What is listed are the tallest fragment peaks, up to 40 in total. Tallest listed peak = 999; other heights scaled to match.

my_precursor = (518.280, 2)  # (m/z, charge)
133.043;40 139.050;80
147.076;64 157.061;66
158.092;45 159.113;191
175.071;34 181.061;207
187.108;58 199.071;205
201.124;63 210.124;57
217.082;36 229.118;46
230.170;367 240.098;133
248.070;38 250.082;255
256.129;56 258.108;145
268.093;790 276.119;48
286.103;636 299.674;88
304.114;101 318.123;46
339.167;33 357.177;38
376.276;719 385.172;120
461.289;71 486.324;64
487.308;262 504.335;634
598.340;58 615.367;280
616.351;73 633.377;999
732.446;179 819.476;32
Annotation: 147.076 = int. SS-CO | 157.061 = int. SS-H2O | 159.113 = int. SV-CO | 175.071 = int. SS | 187.108 = int. SV | 199.071 = b2-H2O | 201.124 = int. VE-CO | 217.082 = b2 | 229.118 = int. VE | 230.170 = tag ion | 240.098 = int. EQ-H2O | 258.108 = int. EQ | 276.119 = a3 | 286.103 = b3-H2O | 304.114 = b3 | 339.167 = int. VEQ-H2O | 357.177 = int. VEQ | 376.276 = y1 | 385.172 = b4-H2O | 486.324 = y2-H2O | 487.308 = y2-NH3 | 504.335 = y2 | 615.367 = y3-H2O | 616.351 = y3-NH3 | 633.377 = y3 | 732.446 = y4 | 819.476 = y5
Sequence: [Acetyl]-SSSVEQK[TMT6plex] - almost certain, 99%
PTMs: acetylation on the N-terminus and a TMT 6/10/11-plex tag on K7
Elemental formula: C40[13C]4H75N10[15N]O17
Calculated monoisotopic mass: 1034.5447 Da
Share of listed intensity explained: 75%
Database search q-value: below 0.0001
Protein match: PHD finger protein 6 (PHF6, Q8IWS0)
Measured neutral mass: 1034.545 Da
Order taken from the database: S1-S2

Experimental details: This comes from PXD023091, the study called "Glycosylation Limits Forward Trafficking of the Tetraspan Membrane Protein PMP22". Derived from Homo sapiens. The sample: strain: HEK293; material: cell lysate; treatment: anti-myc co-immunoprecipitation (PMP22 bait); extract: anti-myc immunoprecipitate; method: TMT 6-plex, MudPIT LC-MS/MS. Proteins were digested with trypsin. Peptide fragmentation: HCD.